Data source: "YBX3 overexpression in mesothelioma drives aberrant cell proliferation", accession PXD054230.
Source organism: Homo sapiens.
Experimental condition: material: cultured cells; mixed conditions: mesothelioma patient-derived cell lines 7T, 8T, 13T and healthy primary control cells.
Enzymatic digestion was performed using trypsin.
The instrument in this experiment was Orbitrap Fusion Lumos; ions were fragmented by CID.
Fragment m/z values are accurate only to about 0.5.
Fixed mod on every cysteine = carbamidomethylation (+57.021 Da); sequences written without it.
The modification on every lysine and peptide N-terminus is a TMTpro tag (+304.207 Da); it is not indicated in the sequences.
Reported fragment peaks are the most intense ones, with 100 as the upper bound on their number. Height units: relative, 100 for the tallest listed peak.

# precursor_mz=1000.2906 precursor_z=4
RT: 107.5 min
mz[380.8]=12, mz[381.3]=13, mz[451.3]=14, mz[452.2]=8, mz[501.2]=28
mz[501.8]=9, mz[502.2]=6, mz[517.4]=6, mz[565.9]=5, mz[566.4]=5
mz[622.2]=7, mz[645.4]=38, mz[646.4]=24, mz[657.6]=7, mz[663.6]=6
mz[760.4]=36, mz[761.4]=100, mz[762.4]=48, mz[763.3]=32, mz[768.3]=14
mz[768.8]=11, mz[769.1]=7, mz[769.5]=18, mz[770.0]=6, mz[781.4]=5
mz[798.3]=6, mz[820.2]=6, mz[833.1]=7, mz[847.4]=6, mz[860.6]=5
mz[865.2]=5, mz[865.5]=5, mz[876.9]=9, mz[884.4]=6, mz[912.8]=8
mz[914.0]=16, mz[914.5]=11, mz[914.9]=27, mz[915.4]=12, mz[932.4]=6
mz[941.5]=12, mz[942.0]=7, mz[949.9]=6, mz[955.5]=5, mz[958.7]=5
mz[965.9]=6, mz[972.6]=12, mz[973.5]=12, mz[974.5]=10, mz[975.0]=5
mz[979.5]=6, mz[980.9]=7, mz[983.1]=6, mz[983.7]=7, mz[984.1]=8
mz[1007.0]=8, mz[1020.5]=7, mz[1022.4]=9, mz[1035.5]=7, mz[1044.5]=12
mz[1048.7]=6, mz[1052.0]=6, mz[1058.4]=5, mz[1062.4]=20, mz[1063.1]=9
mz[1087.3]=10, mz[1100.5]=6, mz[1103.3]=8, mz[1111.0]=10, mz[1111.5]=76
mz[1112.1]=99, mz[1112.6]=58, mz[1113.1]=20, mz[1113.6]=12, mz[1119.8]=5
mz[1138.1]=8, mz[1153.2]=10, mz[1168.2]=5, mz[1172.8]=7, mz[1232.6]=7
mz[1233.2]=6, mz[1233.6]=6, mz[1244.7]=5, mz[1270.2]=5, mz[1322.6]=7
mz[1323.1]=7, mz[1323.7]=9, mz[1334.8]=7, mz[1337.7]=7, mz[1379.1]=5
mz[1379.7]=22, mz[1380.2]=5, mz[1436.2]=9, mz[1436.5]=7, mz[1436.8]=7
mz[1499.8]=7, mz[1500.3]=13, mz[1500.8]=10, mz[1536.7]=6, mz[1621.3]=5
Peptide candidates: {"VLQPPPEQENVQYAGLDFEAILLQPGSPPDK": "99%"}
Molecular formula: C170[13C]14H287N39[15N]4O55
Theoretical neutral mass: 3997.1334 Da
Protein: Acylamino-acid-releasing enzyme (APEH, P13798)
Protein positions: 467-497
Organism: Homo sapiens
Observed mass: 3997.133 Da
Stretches of unproven order: V1-L2, P4-N10, V11-Q12, A14-Q24, P25-G26
Assignments:
y4²⁺: 380.8
y1: 451.3
y7²⁺: 501.2
b2: 517.4
y2: 566.4
b3: 645.4
y3: 663.6
y4: 760.4
y5: 847.4
b13²⁺: 914.0
y8-H2O: 1111.5
y19²⁺: 1168.2
y10-H2O: 1337.7
b10: 1436.8